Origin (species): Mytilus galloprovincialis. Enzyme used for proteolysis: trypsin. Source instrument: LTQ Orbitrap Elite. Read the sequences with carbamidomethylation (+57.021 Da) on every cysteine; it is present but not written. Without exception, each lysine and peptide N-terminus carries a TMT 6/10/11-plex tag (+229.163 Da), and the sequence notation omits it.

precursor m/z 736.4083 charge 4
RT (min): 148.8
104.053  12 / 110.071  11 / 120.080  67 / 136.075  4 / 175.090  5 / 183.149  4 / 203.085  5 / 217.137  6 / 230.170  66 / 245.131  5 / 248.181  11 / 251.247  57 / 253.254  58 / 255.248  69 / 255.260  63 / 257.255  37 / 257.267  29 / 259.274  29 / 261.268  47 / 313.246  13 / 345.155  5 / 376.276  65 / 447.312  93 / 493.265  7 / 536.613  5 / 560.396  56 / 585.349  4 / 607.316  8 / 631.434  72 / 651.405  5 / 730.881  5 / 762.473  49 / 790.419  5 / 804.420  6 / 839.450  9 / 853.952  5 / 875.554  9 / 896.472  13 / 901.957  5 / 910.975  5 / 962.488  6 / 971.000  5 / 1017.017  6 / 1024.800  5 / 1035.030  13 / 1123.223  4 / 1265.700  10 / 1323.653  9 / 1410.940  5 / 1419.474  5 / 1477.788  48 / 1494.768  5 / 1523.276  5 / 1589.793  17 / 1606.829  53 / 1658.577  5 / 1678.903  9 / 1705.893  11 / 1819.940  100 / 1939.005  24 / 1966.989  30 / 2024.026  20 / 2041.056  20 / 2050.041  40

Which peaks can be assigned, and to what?
b11 at 1819.940, y2 at 447.312, y4 at 631.434, imm. F at 120.080, cleaved tag at 230.170, y1 at 376.276, y3 at 560.396, b9 at 1606.829, y5 at 762.473, b8 at 1477.788, b13-H2O at 2050.041, b12 at 1966.989, a12 at 1939.005, b9-NH3 at 1589.793, imm. M at 104.053, b10 at 1705.893, b6 at 1265.700, y13^2 at 839.450, y6 at 875.554, b11^3 at 607.316, b8^3 at 493.265, internal LM-CO at 217.137, internal MA-CO at 175.090, b8-NH3^2 at 730.881, internal MA at 203.085, internal LM at 245.131, b11-NH3^2 at 901.957

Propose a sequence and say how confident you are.
* KFMERDPDEVNFTLMALAK (prob. 99%)

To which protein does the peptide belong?
ubiquitinyl hydrolase 1 (MGAL_10B076172, A0A8B6BPP0), residues 113 to 131.